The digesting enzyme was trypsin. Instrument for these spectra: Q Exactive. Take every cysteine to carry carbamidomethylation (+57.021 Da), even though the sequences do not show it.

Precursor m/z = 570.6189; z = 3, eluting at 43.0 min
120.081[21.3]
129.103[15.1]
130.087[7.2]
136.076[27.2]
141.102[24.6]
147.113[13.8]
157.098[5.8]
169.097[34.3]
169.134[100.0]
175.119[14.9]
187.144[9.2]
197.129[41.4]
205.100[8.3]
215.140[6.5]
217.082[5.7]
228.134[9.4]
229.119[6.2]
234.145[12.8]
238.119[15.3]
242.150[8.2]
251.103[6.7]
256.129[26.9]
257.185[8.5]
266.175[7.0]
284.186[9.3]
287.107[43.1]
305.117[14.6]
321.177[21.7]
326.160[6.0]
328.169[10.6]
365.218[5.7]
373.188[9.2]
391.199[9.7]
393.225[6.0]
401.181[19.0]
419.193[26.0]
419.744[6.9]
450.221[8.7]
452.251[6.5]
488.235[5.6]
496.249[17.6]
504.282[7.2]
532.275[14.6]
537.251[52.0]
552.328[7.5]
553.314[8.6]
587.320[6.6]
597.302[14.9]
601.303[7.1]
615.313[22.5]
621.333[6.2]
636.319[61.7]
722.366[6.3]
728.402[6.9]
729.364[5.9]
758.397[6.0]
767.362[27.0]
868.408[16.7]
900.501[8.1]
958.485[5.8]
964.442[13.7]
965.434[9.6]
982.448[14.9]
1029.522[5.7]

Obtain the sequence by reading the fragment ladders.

Precursor m/z = 570.6189, charge = 3+, neutral mass = 1708.835 Da.

y series from the C-terminal end, starting value H2O + H+ (19.018):
y1 147.113: +128.095 = K
y2 234.145: +87.032 = S
y3 321.177: +87.032 = S
y4 450.221: +129.044 = E
y5 537.251: +87.030 = S
y6 636.319: +99.068 = V
y7 767.362: +131.043 = M
y8 868.408: +101.046 = T
y9 982.448: +114.040 = N
Last y -> MH+ (whole peptide): 727.39 = residues left unassigned

Reading from the N-terminal end, the b series starts at a proton (1.007):
b2 197.129: +196.122 = a gap, perhaps P + V
b4 365.218: +168.089 = a gap, perhaps A + P
b5 452.251: +87.033 = S
b6 615.313: +163.062 = Y
b7 728.402: +113.089 = L/I

Putting the steps together: [196.122 Da][168.089 Da]SYLNTMVSESSK. This is not a full sequence. Leu and Ile weigh the same, so both are written L.

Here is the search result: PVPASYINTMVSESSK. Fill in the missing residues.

Gap 196.122 -> PV (196.121)
Gap 168.089 -> PA (168.090)
Total: 1708.834 Da calculated, 1708.835 Da from the precursor.

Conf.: 0.99
Fragment matches: 129.103 is y1-18, 130.087 is y1-17, 136.076 is immonium Y, 141.102 is internal PA-28, 147.113 is y1, 169.097 is internal PA, 169.134 is a2, 197.129 is b2, 217.082 is internal SE, 228.134 is internal IN, 234.145 is y2, 238.119 is internal PAS-18, 251.103 is internal SY, 256.129 is internal PAS, 321.177 is y3, 365.218 is b4, 391.199 is internal YIN, 419.193 is internal PASY, 450.221 is y4, 452.251 is b5, 532.275 is internal PASYI, 537.251 is y5, 587.320 is a6, 597.302 is b6-18, 615.313 is b6, 636.319 is y6, 728.402 is b7, 767.362 is y7, 868.408 is y8, 964.442 is y9-18, 965.434 is y9-17, 982.448 is y9